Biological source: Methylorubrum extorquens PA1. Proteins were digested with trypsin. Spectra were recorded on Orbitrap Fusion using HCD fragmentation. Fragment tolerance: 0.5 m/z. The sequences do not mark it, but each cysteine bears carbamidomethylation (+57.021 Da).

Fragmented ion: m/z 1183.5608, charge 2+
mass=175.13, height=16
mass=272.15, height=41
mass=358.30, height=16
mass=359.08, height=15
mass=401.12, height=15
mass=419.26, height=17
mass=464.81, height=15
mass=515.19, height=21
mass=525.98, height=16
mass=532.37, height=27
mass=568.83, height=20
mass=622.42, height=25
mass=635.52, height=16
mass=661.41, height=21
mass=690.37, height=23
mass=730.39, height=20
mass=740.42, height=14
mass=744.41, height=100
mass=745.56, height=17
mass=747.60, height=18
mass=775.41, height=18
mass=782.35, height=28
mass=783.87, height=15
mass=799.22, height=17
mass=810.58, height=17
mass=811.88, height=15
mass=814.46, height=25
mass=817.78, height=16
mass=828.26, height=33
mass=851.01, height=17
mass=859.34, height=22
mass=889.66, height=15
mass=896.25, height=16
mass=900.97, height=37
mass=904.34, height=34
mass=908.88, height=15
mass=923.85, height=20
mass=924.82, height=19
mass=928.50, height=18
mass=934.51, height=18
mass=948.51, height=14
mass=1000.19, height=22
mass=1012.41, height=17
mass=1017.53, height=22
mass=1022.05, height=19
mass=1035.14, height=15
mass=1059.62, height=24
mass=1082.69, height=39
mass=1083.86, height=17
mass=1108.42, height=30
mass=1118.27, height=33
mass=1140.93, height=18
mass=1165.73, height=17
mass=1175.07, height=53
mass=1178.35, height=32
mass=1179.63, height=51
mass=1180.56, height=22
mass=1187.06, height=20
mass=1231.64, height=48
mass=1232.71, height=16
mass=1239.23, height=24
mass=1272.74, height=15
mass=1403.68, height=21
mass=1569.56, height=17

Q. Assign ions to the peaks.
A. {"175.13": "y1", "272.15": "y2", "419.26": "y3", "532.37": "y4", "744.41": "y6", "745.56": "y6 13C", "859.34": "y7", "1059.62": "y9", "1231.64": "y11", "1232.71": "y11 13C", "1403.68": "y13"}

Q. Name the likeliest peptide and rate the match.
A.
  AASELGETGFTAGDVTDPDLFPR 99%

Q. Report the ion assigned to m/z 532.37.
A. That peak, m/z 532.37, is y4: the last 4 residues (LFPR), charge 1+.

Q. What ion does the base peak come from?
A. The ion y6 gives the peak at m/z 744.41; it corresponds to the last 6 residues (PDLFPR), charge 1+.

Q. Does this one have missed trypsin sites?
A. No site was missed.

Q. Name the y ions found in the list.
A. y1, y2, y3, y4, y6, y7, y9, y11 and y13.